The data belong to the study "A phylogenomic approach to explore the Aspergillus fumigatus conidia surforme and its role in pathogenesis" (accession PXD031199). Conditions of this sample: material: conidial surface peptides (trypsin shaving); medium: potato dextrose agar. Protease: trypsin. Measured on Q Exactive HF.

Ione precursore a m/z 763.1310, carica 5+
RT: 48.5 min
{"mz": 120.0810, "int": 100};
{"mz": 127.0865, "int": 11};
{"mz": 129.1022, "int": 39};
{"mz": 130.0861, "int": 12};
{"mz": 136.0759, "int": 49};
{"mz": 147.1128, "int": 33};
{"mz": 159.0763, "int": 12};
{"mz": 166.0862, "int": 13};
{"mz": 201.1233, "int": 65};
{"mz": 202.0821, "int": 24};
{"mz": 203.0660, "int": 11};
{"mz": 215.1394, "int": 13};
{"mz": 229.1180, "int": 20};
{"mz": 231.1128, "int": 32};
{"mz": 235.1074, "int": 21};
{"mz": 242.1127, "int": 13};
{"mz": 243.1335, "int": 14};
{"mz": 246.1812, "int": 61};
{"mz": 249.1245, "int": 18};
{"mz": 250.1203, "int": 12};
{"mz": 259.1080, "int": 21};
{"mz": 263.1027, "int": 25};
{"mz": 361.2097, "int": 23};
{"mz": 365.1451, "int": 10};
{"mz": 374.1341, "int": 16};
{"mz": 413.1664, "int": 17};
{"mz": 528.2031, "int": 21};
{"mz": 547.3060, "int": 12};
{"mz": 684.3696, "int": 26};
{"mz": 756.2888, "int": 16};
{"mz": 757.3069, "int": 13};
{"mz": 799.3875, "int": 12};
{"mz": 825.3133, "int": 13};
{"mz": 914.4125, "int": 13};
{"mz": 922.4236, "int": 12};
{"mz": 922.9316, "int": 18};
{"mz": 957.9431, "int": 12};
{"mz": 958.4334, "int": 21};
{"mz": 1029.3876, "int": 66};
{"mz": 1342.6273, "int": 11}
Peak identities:
m/z 147.1128: y1 +K
m/z 246.1812: y2 +V
m/z 361.2097: y3 +D
m/z 547.3060: y5 +SV
m/z 684.3696: y6 +H
m/z 799.3875: y7 +D
m/z 914.4125: y8 +D
m/z 1342.6273: y11 +HYK
m/z 922.4236: y16++
m/z 957.9431: y17++ +A
m/z 242.1127: b3 +GPS
m/z 528.2031: b6 +GND
m/z 756.2888: b9 +GGN
m/z 1029.3876: b12 +SAD
m/z 129.1022: y1-H2O
m/z 130.0861: y1-NH3
m/z 825.3133: b10-H2O
m/z 127.0865: a2
m/z 159.0763: internal-SA
m/z 201.1233: internal-DI-CO
m/z 202.0821: internal-NS
m/z 203.0660: internal-DS
m/z 215.1394: internal-IE-CO
m/z 229.1180: internal-DI
m/z 235.1074: internal-YA
m/z 243.1335: internal-IE
m/z 263.1027: internal-FD
m/z 365.1451: internal-SNY
m/z 120.0810: imm F
m/z 136.0759: imm Y
m/z 922.9316: y16++ iso1
Likeliest peptide: GPSGNDGGNSADIEFDSNYASAVEDHYKDDHSVDVK
Match confidence: 90%
Next best: none found
Mods: none; Chemical formula: C159H231N45O65; Calculated monoisotopic mass: 3810.6154 Da; Precursor error: +0.9 ppm; Bond coverage: 14 of 35; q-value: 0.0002; Protein match: Cell surface glycoprotein 1 (IFM60648_09231, A0ABQ1AZG0); Observed mass: 3810.619 Da